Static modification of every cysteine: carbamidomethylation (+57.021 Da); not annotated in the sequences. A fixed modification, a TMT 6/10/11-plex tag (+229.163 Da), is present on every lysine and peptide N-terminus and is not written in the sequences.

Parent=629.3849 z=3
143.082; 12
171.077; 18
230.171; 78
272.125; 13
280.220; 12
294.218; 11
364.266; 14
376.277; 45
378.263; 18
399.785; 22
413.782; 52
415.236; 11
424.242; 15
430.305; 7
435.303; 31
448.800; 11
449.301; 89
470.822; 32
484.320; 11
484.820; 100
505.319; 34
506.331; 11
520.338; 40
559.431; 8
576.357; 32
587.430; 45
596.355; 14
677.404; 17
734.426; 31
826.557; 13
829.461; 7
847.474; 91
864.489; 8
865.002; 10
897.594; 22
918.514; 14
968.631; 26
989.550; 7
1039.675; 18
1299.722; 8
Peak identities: 484.82 is b6²⁺, 847.47 is y6, 449.30 is b5²⁺, 230.17 is whole tag, 413.78 is b4²⁺, 587.43 is b1, 376.28 is y1, 520.34 is b7²⁺, 505.32 is y2, 576.36 is y3, 734.43 is y5, 968.63 is b6, 897.59 is b5, 171.08 is internal P[+15.9949]G, 378.26 is b3²⁺, 1039.68 is b7, 677.40 is y4, 424.24 is y6²⁺, 918.51 is y7, 272.13 is internal P[+15.9949]GT, 826.56 is b4, 143.08 is internal AA, 415.24 is y6-H2O²⁺, 294.22 is b1²⁺, 1299.72 is y12, 559.43 is a1, 989.55 is y8, 829.46 is y6-H2O
Leading candidate: KPAAAAAP[+15.9949]GTAEK (confidence 0.90)
Elemental formula: C75[13C]12H147N18[15N]3O24 | Theoretical neutral mass: 1885.1241 Da | Precursor mass error: +4.6 ppm | Matched intensity: 83% | Bond coverage: 11 of 12 | Protein: Serpin H1 (SERPINH1, P50454) | Taxon: Homo sapiens | Measured neutral mass: 1885.133 Da | Residues whose order the peaks leave open: P2-A3

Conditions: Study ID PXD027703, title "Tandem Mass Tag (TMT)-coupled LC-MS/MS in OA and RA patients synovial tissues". The sample was prepared from Homo sapiens. Sample conditions: run type: fraction series; material: synovial tissue; mixed groups: rheumatoid arthritis pools and osteoarthritis pools; extract: high pH reversed-phase peptide fraction. Protease for the digest: trypsin. Setup: Q Exactive, HCD.